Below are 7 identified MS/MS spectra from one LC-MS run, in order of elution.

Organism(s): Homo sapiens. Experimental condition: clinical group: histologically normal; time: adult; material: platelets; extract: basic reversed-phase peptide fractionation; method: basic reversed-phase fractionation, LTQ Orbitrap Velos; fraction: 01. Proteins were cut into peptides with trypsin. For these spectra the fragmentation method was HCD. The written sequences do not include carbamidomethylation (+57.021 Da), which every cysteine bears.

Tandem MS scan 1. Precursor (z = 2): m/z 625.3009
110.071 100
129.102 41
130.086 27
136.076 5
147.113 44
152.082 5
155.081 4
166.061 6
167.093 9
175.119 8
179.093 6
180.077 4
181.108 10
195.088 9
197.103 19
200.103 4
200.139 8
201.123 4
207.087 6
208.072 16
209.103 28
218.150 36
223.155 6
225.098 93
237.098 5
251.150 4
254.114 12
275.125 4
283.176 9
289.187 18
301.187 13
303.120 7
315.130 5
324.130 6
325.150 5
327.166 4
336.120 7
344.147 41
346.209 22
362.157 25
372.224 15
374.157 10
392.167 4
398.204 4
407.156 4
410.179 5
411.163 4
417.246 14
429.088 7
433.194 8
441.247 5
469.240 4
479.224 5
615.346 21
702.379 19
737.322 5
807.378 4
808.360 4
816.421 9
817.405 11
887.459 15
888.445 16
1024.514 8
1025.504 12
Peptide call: SHHAN(deam)SPTAGAAK
Certainty: 0.99
Elemental formula: C51H80N18O19; Calculated monoisotopic mass: 1248.5847 Da; Mass error: +2.0 ppm; Matched intensity: 73%; Bonds covered: 10 of 12; Organism: Homo sapiens
Ions assigned: 147.113 y1, 218.150 y2, 289.187 y3, 346.209 y4, 417.246 y5, 615.346 y7, 702.379 y8, 817.405 y9, 888.445 y10, 1025.504 y11, 225.098 b2, 362.157 b3, 433.194 b4, 129.102 y1-H2O, 130.086 y1-NH3, 200.139 y2-H2O, 201.123 y2-NH3, 207.087 b2-H2O, 344.147 b3-H2O, 197.103 a2, 181.108 internal-HA-CO, 200.103 internal-AGA, 209.103 internal-HA, 275.125 internal-HH, 324.130 internal-HAN(deam), 327.166 internal-PTAG, 398.204 internal-PTAGA, 411.163 internal-HAN(deam)S, 469.240 internal-PTAGAA, 110.071 H immonium

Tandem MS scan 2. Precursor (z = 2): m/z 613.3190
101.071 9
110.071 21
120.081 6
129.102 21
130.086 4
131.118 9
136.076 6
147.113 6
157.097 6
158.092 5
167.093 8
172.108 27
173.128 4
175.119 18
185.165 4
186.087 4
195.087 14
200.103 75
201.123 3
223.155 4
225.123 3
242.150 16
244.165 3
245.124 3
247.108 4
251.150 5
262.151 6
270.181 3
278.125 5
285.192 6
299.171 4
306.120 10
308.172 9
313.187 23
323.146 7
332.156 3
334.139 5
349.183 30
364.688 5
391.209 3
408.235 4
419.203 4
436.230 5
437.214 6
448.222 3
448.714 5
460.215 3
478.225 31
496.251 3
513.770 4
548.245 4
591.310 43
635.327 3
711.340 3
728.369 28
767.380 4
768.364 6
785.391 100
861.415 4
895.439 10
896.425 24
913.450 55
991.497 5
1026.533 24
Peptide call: (carb)-GVLQGHLESSR
Certainty: 0.99
Elemental formula: C50H84N18O18; Calculated monoisotopic mass: 1224.6211 Da; Mass error: +1.9 ppm; Matched intensity: 84%; Bonds covered: 9 of 10; Organism: Homo sapiens
Ions assigned: 175.119 y1, 262.151 y2, 349.183 y3, 478.225 y4, 591.310 y5, 728.369 y6, 364.688 y6 2+, 785.391 y7, 913.450 y8, 1026.533 y9, 513.770 y9 2+, 200.103 b2, 313.187 b3, 635.327 b6, 158.092 y1-NH3, 245.124 y2-NH3, 332.156 y3-NH3, 460.215 y4-H2O, 711.340 y6-NH3, 767.380 y7-H2O, 768.364 y7-NH3, 895.439 y8-H2O, 896.425 y8-NH3, 448.222 y8-H2O 2+, 448.714 y8-NH3 2+, 172.108 a2, 285.192 a3, 167.093 internal-GH-CO, 186.087 internal-QG, 195.087 internal-GH, 223.155 internal-HL-CO, 242.150 internal-LQ, 251.150 internal-HL, 299.171 internal-LQG, 308.172 internal-GHL, 323.146 internal-QGH, 436.230 internal-LQGH, 437.214 internal-GHLE, 101.071 Q immonium, 110.071 H immonium

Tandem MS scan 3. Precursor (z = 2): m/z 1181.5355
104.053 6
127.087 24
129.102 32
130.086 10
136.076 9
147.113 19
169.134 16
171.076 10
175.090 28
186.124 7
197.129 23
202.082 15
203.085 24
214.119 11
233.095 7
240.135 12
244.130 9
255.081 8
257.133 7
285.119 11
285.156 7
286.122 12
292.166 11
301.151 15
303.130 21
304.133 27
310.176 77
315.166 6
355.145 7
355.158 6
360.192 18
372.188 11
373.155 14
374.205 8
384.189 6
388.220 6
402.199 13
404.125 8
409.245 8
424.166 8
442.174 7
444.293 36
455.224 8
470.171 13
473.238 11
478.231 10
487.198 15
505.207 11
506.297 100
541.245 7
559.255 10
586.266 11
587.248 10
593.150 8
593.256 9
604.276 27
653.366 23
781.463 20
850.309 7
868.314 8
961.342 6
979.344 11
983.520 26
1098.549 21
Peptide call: AMTSNVASVQCDN(deam)SDKFPVYK
Certainty: 0.98
Elemental formula: C100H156N26O36S2; Calculated monoisotopic mass: 2361.0617 Da; Mass error: -2.2 ppm; Matched intensity: 76%; Bonds covered: 12 of 20; Organism: Homo sapiens
Ions assigned: 147.113 y1, 310.176 y2, 409.245 y3, 506.297 y4, 653.366 y5, 781.463 y6, 983.520 y8, 1098.549 y9, 203.085 b2, 304.133 b3, 505.207 b5, 604.276 b6, 129.102 y1-H2O, 130.086 y1-NH3, 292.166 y2-H2O, 286.122 b3-H2O, 373.155 b4-H2O, 487.198 b5-H2O, 586.266 b6-H2O, 587.248 b6-NH3, 175.090 a2, 169.134 internal-PV-CO, 186.124 internal-NV-CO, 197.129 internal-PV, 202.082 internal-SN, 214.119 internal-NV, 233.095 internal-MT, 244.130 internal-DK, 285.119 internal-TSN-H2O, 285.156 internal-NVA, 301.151 internal-SNV, 303.130 internal-TSN, 315.166 internal-SVQ, 360.192 internal-PVY, 372.188 internal-SNVA, 402.199 internal-TSNV, 404.125 internal-QCD, 478.231 internal-SDKF, 104.053 M immonium, 136.076 Y immonium

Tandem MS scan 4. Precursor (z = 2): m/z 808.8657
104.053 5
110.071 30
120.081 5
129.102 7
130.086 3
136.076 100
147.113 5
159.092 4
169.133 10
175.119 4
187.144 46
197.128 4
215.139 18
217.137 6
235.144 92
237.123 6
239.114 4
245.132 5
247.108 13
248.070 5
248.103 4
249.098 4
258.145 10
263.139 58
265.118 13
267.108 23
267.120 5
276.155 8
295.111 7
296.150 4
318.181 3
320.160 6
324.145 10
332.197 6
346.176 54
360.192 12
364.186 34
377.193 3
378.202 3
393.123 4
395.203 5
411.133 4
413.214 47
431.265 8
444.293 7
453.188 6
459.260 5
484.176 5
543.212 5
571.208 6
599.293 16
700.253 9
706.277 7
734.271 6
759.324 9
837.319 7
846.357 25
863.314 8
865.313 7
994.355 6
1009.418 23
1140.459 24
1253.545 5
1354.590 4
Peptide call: VYTIMYSCWHEK
Certainty: 0.99
Elemental formula: C74H105N17O20S2; Calculated monoisotopic mass: 1615.7163 Da; Mass error: +0.3 ppm; Matched intensity: 87%; Bonds covered: 10 of 11; Organism: Homo sapiens
Ions assigned: 147.113 y1, 276.155 y2, 413.214 y3, 599.293 y4, 759.324 y5, 846.357 y6, 1009.418 y7, 1140.459 y8, 1253.545 y9, 1354.590 y10, 263.139 b2, 364.186 b3, 129.102 y1-H2O, 130.086 y1-NH3, 258.145 y2-H2O, 395.203 y3-H2O, 346.176 b3-H2O, 459.260 b4-H2O, 235.144 a2, 187.144 internal-TI-CO, 197.128 internal-TI-H2O, 215.139 internal-TI, 217.137 internal-IM-CO, 237.123 internal-YT-CO, 239.114 internal-HE-CO, 245.132 internal-IM, 247.108 internal-YT-H2O, 248.070 internal-SC, 249.098 internal-HE-H2O, 265.118 internal-YT, 267.108 internal-HE, 295.111 internal-MY, 296.150 internal-WH-CO, 324.145 internal-WH, 360.192 internal-YTI-H2O, 378.202 internal-YTI, 393.123 internal-YSC-H2O, 411.133 internal-YSC, 453.188 internal-WHE, 484.176 internal-CWH, 571.208 internal-SCWH, 104.053 M immonium, 110.071 H immonium, 136.076 Y immonium, 159.092 W immonium

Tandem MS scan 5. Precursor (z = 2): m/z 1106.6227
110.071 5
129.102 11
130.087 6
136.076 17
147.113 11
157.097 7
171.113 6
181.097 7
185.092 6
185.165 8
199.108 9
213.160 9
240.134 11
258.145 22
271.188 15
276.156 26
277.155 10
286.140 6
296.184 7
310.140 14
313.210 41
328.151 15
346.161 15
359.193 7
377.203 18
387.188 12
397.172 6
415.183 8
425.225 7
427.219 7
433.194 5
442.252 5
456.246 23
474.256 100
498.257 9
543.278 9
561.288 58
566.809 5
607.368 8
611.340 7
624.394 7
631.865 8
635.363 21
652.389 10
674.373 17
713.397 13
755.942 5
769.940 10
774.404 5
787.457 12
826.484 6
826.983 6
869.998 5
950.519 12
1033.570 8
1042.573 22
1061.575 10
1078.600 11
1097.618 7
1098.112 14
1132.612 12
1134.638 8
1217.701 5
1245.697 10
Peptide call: RREPIPSLEAIYLLSPTEK
Certainty: 0.99
Elemental formula: C100H166N26O30; Calculated monoisotopic mass: 2211.2263 Da; Mass error: +2.0 ppm; Matched intensity: 84%; Bonds covered: 12 of 18; Organism: Homo sapiens
Ions assigned: 147.113 y1, 276.156 y2, 377.203 y3, 474.256 y4, 561.288 y5, 674.373 y6, 787.457 y7, 950.519 y8, 1134.638 y10, 313.210 b2, 442.252 b3, 652.389 b5, 1078.600 b9, 631.865 b11 2+, 713.397 b12 2+, 769.940 b13 2+, 826.484 b14 2+, 869.998 b15 2+, 1033.570 b18 2+, 129.102 y1-H2O, 130.087 y1-NH3, 258.145 y2-H2O, 359.193 y3-H2O, 456.246 y4-H2O, 543.278 y5-H2O, 296.184 b2-NH3, 425.225 b3-NH3, 635.363 b5-NH3, 1061.575 b9-NH3, 1132.612 b10-NH3, 566.809 b10-NH3 2+, 1245.697 b11-NH3, 624.394 a5, 1097.618 precursor-H2O 2+, 1098.112 precursor-NH3 2+, 157.097 internal-PS-CO, 171.113 internal-PT-CO, 181.097 internal-PT-H2O, 185.092 internal-PS, 199.108 internal-PT, 277.155 internal-IY, 286.140 internal-SPT, 310.140 internal-PTE-H2O, 328.151 internal-PTE, 415.183 internal-SPTE, 427.219 internal-PSLE, 498.257 internal-PSLEA, 611.340 internal-PSLEAI, 136.076 Y immonium, 826.983 b14 2+ iso1

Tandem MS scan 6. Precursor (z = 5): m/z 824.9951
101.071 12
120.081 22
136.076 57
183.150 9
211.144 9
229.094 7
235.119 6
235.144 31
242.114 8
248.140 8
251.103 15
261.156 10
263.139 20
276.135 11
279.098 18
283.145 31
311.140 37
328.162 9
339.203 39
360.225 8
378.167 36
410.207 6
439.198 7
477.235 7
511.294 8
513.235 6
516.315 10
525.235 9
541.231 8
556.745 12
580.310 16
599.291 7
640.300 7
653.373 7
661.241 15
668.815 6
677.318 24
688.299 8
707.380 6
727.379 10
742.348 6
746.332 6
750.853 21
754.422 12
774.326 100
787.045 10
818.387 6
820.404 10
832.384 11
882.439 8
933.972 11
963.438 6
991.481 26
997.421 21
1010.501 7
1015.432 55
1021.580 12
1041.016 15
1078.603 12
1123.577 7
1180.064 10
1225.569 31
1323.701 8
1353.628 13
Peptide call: YDNMHIPGSPLQFYVDYVN(deam)CGHVTAYGPGLTHGVVNK
Certainty: 0.99
Elemental formula: C186H270N48O55S2; Calculated monoisotopic mass: 4119.9248 Da; Mass error: +3.5 ppm; Matched intensity: 88%; Bonds covered: 21 of 36; Organism: Homo sapiens
Ions assigned: 261.156 y2, 360.225 y3, 516.315 y5, 653.373 y6, 754.422 y7, 1021.580 y10, 511.294 y10 2+, 1078.603 y11, 707.380 y14 2+, 933.972 y18 2+, 991.481 y19 2+, 1041.016 y20 2+, 1180.064 y22 2+, 787.045 y22 3+, 279.098 b2, 661.241 b5, 774.326 b6, 1015.432 b9, 556.745 b10 2+, 1225.569 b11, 1353.628 b12, 677.318 b12 2+, 750.853 b13 2+, 832.384 b14 2+, 997.421 b9-H2O, 251.103 a2, 746.332 a6, 183.150 internal-IP-CO, 211.144 internal-IP, 235.144 internal-YV-CO, 242.114 internal-PGS, 248.140 internal-QF-CO, 263.139 internal-YV, 276.135 internal-QF, 283.145 internal-FY-CO, 311.140 internal-FY, 339.203 internal-PLQ, 378.167 internal-YVD, 410.207 internal-FYV, 439.198 internal-QFY, 477.235 internal-VDYV, 525.235 internal-FYVD, 541.231 internal-YVDY, 580.310 internal-PGSPLQ, 101.071 Q immonium, 120.081 F immonium, 136.076 Y immonium

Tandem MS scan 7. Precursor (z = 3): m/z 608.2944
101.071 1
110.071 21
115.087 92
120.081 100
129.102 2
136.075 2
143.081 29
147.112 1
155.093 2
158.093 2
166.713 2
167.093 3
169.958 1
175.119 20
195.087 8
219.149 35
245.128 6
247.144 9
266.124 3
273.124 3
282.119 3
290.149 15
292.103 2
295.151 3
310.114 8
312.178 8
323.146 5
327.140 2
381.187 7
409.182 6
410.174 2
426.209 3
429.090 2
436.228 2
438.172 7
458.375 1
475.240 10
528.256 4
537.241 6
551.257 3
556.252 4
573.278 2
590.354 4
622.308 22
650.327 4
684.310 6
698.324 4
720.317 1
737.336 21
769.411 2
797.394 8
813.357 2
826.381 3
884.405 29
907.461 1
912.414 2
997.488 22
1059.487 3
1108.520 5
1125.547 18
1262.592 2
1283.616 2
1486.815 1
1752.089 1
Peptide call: (carb)-VFVDGHQLFDFYHR
Certainty: 0.99
Elemental formula: C86H115N23O22; Calculated monoisotopic mass: 1821.8587 Da; Mass error: +1.5 ppm; Matched intensity: 84%; Bonds covered: 10 of 13; Organism: Homo sapiens
Ions assigned: 175.119 y1, 312.178 y2, 475.240 y3, 622.308 y4, 737.336 y5, 884.405 y6, 997.488 y7, 1125.547 y8, 143.081 b1, 290.149 b2, 698.324 b6, 826.381 b7, 158.093 y1-NH3, 295.151 y2-NH3, 1108.520 y8-NH3, 115.087 a1, 167.093 internal-GH-CO, 195.087 internal-GH, 219.149 internal-FV-CO, 247.144 internal-FV, 266.124 internal-HQ, 310.114 internal-DGH, 323.146 internal-GHQ, 409.182 internal-VDGH, 410.174 internal-FDF, 436.228 internal-GHQL, 438.172 internal-DGHQ, 101.071 Q immonium, 110.071 H immonium, 120.081 F immonium, 136.075 Y immonium